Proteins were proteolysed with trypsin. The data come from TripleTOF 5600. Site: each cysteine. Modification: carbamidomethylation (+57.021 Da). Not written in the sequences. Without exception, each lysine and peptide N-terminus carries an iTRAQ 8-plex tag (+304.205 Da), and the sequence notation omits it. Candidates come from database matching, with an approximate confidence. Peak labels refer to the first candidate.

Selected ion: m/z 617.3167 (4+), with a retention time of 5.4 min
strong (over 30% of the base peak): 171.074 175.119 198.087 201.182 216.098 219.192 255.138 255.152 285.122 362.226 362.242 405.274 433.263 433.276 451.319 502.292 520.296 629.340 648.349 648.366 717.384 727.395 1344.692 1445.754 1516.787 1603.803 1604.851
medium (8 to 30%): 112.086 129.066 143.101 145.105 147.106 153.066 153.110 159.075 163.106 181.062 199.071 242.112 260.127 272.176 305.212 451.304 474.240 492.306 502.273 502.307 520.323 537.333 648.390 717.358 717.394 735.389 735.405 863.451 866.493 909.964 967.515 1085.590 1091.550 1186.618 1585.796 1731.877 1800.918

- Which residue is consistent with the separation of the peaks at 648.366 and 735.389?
  Gap: 87.023 | Match: serine (S) | Residue mass: 87.032

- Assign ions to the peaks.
  112.086 imm(R-17); 159.075 int(AS); 175.119 y1; 198.087 int(SQ-18); 216.098 int(SQ); 272.176 y2; 305.212 intact tag; 405.274 a2; 433.276 b2; 474.240 y4; 492.306 a3; 502.292 b3-18; 520.296 b3; 629.340 y12^2; 648.366 b4; 717.384 b5-18; 727.395 y7; 735.389 b5; 863.451 b6; 909.964 y18^2; 967.515 y9-17; 1085.590 y10; 1186.618 y11; 1344.692 y13; 1445.754 y14; 1516.787 y15; 1585.796 y16-18; 1603.803 y16; 1731.877 y17; 1800.918 y18-18

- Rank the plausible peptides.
  GASQSQSATSATTTRPGVMAPR
Confidence in the match: 99%

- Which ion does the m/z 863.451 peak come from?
  The peak at m/z 863.451 is b6: the first 6 residues (GASQSQ), charge 1+.

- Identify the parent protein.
  MLO-like protein (MLO, A0A444Y7V0), residues 530 to 551.

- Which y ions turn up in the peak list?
  y1, y2, y4, y7, y10, y11, y12, y13, y14, y15, y16, y17 and y18.